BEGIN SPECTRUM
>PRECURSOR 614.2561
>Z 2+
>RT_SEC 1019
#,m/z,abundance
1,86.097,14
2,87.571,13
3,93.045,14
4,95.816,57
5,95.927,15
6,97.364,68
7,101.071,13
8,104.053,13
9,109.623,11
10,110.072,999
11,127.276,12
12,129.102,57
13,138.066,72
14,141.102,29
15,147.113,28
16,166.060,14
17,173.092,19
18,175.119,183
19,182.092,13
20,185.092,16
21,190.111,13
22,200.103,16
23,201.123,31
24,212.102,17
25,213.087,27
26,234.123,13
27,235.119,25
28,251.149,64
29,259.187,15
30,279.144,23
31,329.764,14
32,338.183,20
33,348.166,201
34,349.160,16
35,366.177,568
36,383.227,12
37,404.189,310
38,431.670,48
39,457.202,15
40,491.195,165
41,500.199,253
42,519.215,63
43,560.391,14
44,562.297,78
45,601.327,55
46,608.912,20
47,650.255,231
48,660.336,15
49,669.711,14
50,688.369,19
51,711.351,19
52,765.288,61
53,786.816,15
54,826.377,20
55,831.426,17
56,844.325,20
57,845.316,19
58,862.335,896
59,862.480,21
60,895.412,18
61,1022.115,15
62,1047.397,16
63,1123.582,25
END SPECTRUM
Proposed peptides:
  DLHPDMN[+0.9840]GGDR (confidence 99%)
Mods: deamidation on N7; Calculated mass: 1226.4986 Da; Precursor mass error: -0.8 ppm; Bonds covered: 7 of 10; From protein: Heat shock protein DnaJ domain protein (Pden_1874, A1B375); Residues: 174-184; Neutral mass: 1226.498 Da; Residues the ladder does not order: D1-L2, G8-D10
Annotation: 86.097: L/I immonium, 104.053: M immonium, 110.072: H immonium, 175.119: y1, 185.092: int. PD-CO, 201.123: a2, 213.087: int. PD, 235.119: int. HP, 251.149: int. LH, 338.183: a3, 348.166: b3-H2O, 366.177: b3, 404.189: y4, 431.670: y8++, 491.195: y9-H2O++, 500.199: y9++, 519.215: y5, 650.255: y6, 765.288: y7, 844.325: y8-H2O, 845.316: y8-NH3, 862.335: y8

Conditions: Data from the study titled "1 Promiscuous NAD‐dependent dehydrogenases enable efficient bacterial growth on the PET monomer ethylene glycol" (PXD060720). Species: Paracoccus denitrificans SD1. Experimental condition: material: cells. Digestion: trypsin. The instrument was Orbitrap Exploris 480, and the fragmentation method was HCD.